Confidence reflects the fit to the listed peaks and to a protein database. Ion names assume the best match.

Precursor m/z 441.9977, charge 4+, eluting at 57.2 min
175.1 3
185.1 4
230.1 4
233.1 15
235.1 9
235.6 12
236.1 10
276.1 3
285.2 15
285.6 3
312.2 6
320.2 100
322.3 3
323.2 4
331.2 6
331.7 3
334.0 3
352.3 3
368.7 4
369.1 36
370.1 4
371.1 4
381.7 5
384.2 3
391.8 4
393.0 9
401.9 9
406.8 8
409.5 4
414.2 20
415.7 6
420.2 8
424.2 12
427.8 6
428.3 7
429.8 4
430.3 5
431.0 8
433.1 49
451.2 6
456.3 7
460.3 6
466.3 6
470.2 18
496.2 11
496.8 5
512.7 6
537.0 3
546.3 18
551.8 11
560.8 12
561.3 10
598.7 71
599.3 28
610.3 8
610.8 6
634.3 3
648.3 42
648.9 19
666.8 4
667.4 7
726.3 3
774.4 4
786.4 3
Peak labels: 598.7 -> b8++, 433.1 -> b1, 648.3 -> b9++, 369.1 -> y3, 470.2 -> y4, 546.3 -> b2, 285.2 -> y5++, 235.6 -> y4++, 560.8 -> y10++, 551.8 -> y10-H2O++, 496.2 -> y9++, 610.3 -> y11++, 427.8 -> y8++, 312.2 -> y2, 370.1 -> y3 iso1, 666.8 -> y12++, 774.4 -> b4, 175.1 -> y1
Possible peptides:
- [+304.2071]-QLVEHIGDVTGHR, probability 0.99
Modifications: a TMTpro tag on the N-terminus; Calculated mass: 1763.9603 Da; Explained intensity: 45%; Bond coverage: 10 of 12; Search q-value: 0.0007; Protein: UDP-glucose 4-epimerase (KY5_0698, A0A291Q2K6); Location: 262-274; Neutral mass: 1763.962 Da; Order taken from the database: I6-D8

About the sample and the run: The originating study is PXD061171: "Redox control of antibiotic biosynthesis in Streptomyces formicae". Organism of origin: Streptomyces formicae. Conditions of this sample: material: whole-cell biomass; medium: SFM agar; time: 5 days growth. Proteins were proteolysed with trypsin. MS instrument: Orbitrap Eclipse | fragmentation: CID. Fragment tolerance: 0.5 m/z.